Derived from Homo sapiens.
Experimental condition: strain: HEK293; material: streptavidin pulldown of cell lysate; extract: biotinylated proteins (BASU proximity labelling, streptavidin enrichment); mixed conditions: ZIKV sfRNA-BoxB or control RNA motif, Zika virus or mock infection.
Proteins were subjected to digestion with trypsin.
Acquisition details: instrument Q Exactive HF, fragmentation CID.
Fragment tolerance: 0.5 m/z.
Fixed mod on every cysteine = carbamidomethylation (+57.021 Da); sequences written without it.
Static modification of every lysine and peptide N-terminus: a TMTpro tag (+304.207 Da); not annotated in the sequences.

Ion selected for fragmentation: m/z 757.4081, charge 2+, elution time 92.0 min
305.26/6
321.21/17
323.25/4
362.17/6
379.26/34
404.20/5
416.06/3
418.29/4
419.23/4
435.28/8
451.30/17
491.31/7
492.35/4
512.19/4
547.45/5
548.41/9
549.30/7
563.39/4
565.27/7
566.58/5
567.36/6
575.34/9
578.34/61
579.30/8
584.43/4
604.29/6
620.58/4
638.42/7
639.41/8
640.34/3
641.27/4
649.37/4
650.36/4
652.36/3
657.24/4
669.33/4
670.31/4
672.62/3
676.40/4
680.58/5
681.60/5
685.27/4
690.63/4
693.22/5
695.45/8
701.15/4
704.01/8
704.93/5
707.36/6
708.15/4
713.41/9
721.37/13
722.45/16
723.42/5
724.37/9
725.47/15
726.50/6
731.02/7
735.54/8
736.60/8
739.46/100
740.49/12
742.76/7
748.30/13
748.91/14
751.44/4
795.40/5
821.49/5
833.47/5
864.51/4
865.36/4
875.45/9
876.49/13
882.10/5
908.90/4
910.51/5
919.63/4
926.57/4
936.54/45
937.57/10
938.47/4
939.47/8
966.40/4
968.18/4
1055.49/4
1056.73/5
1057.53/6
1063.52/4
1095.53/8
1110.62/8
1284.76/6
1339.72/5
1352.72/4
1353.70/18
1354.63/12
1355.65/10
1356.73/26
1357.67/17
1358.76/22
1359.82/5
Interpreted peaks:
mz,ion
578.34,y5
939.47,y8 +FVD
1095.53,y10 +GV
548.41,y10++
419.23,b1 +N
575.34,b3 +GV
722.45,b4 +F
821.49,b5 +V
936.54,b6 +D
1339.72,b10
676.40,y6-NH3
547.45,a3
748.30,p-H2O++
579.30,y5 13C
723.42,b4 13C
937.57,b6 13C
Possible peptides:
1. NGVFVDGAFQR | 95%
Modified residues: only the fixed ones
Chemical formula: C62[13C]7H105N17[15N]2O19
Monoisotopic mass: 1512.8010 Da
Error: +0.4 ppm
Precursor neutral mass: 1512.802 Da